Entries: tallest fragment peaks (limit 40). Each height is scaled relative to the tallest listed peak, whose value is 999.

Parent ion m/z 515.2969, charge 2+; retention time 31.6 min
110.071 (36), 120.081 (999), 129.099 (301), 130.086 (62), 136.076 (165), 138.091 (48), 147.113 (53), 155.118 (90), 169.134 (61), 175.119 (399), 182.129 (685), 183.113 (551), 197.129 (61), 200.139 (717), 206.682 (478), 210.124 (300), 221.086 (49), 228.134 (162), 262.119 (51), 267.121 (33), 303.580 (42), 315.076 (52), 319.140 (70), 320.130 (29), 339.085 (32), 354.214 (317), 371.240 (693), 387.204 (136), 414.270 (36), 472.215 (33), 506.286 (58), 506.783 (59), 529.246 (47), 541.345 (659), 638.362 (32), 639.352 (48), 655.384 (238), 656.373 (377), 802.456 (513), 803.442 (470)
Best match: QVFNGIPVR (prob. 0.99)
Mods: none | Mass error: +2.5 ppm | Cleavages seen: 5 of 8 | Source protein: Aspartate carbamoyltransferase catalytic subunit (pyrB, Q8U373) | Protein's organism: Pyrococcus furiosus | Order taken from the database: Q1-V2, G5-I6, P7-V8
Peak assignments:
m/z 120.081: imm. F
m/z 200.139: a2
m/z 371.240: y3
m/z 541.345: y5
m/z 802.456: y7
m/z 175.119: y1
m/z 354.214: y3-NH3
m/z 210.124: b2-H2O
m/z 655.384: y6
m/z 228.134: b2
m/z 319.140: int FNG
m/z 169.134: int PV-CO
m/z 197.129: int PV
m/z 506.783: p-NH3^2+
m/z 506.286: p-H2O^2+
m/z 262.119: int FN
m/z 472.215: b4-NH3
m/z 638.362: y6-NH3

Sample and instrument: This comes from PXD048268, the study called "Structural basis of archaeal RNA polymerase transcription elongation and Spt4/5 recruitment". Source species: Pyrococcus furiosus. Recorded for this sample: strain: HisOnly; material: His-tag affinity eluate from cell lysate; genotype: plasmid expressing 6xHis-tag only; treatment: pulldown bait: His-tag only (control); time: 12 hours growth; medium: half-strength SME with yeast extract, peptone, pyruvate; setting: 95 °C, anaerobic. Proteolytic enzyme: trypsin. The peptides were measured on Q Exactive HF.